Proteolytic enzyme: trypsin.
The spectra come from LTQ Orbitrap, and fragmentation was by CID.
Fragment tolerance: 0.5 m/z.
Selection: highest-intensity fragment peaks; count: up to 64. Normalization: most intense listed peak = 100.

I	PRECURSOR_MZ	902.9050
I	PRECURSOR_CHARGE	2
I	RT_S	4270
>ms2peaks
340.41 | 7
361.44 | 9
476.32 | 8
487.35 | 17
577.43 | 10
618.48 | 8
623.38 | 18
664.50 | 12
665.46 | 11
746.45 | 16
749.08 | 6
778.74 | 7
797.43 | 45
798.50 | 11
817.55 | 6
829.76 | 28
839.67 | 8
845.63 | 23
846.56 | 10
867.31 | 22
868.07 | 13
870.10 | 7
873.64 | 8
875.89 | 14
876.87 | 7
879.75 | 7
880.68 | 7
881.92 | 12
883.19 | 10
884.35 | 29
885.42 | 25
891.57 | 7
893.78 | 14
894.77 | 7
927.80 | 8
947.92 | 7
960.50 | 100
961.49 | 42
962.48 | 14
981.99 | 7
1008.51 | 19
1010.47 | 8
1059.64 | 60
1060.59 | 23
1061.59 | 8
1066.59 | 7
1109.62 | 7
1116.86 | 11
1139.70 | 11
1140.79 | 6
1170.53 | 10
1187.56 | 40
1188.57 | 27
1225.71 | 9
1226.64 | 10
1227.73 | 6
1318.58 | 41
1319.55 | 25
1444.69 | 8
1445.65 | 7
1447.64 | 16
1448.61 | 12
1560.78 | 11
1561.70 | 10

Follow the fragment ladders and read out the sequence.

The precursor appears at m/z 902.9050 with charge 2+; its neutral mass is 1803.795 Da.

In the y series, reading runs from the C-terminus and begins at water plus a proton (19.018):
y ion 361.44: +342.42 = a gap that may be R + W (this step gives no order)
y ion 476.32: +114.88 = D
y ion 623.38: +147.06 = F
y ion 797.43: +174.05 = possibly S + S
y ion 960.50: +163.07 = Y
y ion 1059.64: +99.14 = V
y ion 1187.56: +127.92 = K/Q
y ion 1318.58: +131.02 = M
y ion 1447.64: +129.06 = E
y ion 1560.78: +113.14 = L/I
Interval from the last y ion to the full peptide (MH+): 244.02 = a gap that may be D + E, or F + P, or L/I + M, or M(+15.99) + P (this step gives no order)

b series, read from the N-terminus, beginning at a proton (1.007):
b ion 487.35: +486.34 = a gap, not read here
b ion 618.48: +131.13 = M
b ion 746.45: +127.97 = K/Q
b ion 845.63: +99.18 = V
b ion 1008.51: +162.88 = Y
b ion 1444.69: +436.18 = a gap, not read here
MH+ minus water minus the last b ion: 342.10 = a gap that may be R + W (this step gives no order)

From these steps alone: [244.02 Da]LEM(K/Q)VY[174.05 Da]FD[342.42 Da]. Each L may be isoleucine.

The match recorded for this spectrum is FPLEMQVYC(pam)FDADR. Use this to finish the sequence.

- FP: calculated 244.121, observed 244.02
- C(pam): calculated 174.046, observed 174.05
- ADR: calculated 342.165, observed 342.42
Its calculated mass is 1803.796 Da, and the precursor gives 1803.795.

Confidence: fairly high, 90%
Interpreted peaks:
| m/z | ion |
|---|---|
| 340.41 | b3-H2O |
| 361.44 | y3 |
| 476.32 | y4 |
| 487.35 | b4 |
| 618.48 | b5 |
| 623.38 | y5 |
| 746.45 | b6 |
| 797.43 | y6 |
| 798.50 | y6 isotope |
| 817.55 | a7 |
| 829.76 | y13 2+ |
| 845.63 | b7 |
| 846.56 | b7 isotope |
| 960.50 | y7 |
| 961.49 | y7 isotope |
| 1008.51 | b8 |
| 1059.64 | y8 |
| 1060.59 | y8 isotope |
| 1170.53 | y9-NH3 |
| 1187.56 | y9 |
| 1188.57 | y9 isotope |
| 1318.58 | y10 |
| 1319.55 | y10 isotope |
| 1444.69 | b11 |
| 1445.65 | b11 isotope |
| 1447.64 | y11 |
| 1448.61 | y11 isotope |
| 1560.78 | y12 |
| 1561.70 | y12 isotope |